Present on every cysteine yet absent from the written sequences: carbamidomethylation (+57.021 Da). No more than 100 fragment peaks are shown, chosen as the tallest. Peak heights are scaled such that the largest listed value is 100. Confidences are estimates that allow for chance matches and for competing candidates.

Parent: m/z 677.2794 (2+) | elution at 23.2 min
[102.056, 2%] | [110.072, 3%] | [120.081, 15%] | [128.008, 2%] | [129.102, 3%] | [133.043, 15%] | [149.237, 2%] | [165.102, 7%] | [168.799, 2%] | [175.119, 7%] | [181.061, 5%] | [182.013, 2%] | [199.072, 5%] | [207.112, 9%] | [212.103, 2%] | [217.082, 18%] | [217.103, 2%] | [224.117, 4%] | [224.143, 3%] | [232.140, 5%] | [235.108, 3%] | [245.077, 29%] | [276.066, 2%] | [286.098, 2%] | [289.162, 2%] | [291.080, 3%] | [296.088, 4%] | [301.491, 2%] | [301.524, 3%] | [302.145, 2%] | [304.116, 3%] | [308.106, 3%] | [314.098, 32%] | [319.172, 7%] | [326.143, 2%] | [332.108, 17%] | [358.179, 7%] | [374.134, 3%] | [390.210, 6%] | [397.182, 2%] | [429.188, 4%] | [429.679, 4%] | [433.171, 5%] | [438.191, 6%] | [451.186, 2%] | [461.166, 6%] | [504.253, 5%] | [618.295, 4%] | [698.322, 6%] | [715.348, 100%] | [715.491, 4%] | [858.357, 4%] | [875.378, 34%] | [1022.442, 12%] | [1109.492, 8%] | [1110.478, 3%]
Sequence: DESFCPNNASGR
ID confidence: 0.99
PTMs: only the fixed ones | Formula: C53H80N18O22S | Mass error: +2.0 ppm | Matched intensity: 82% | Backbone bonds with an ion: 10 of 11 | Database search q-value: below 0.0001 | Observed mass: 1352.544 Da
Peak assignments:
715.348	y7
875.378	y8
314.098	b3-H2O
245.077	b2
217.082	a2
332.108	b3
120.081	immonium F
133.043	immonium C(cam)
1022.442	y9
207.112	internal-SF-CO
358.179	y7^2
175.119	y1
319.172	y3
461.166	b4-H2O
438.191	y8^2
698.322	y7-NH3
390.210	y4
232.140	y2
504.253	y5
618.295	y6
429.679	y8-NH3^2
858.357	y8-NH3
429.188	y8-H2O^2
308.106	internal-FC
235.108	internal-SF
304.116	a3
102.056	immonium E
212.103	internal-PN
397.182	internal-PNNA
326.143	internal-PNN
302.145	y3-NH3

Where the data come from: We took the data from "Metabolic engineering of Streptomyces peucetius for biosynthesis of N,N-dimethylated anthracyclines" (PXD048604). Species sampled: Streptomyces peucetius subsp. caesius. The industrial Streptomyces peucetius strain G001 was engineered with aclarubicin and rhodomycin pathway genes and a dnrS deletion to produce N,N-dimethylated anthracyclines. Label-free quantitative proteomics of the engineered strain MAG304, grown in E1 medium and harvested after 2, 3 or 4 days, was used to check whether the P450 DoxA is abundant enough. The enzyme used for digestion was trypsin. MS/MS on Q Exactive HF, fragmentation by HCD.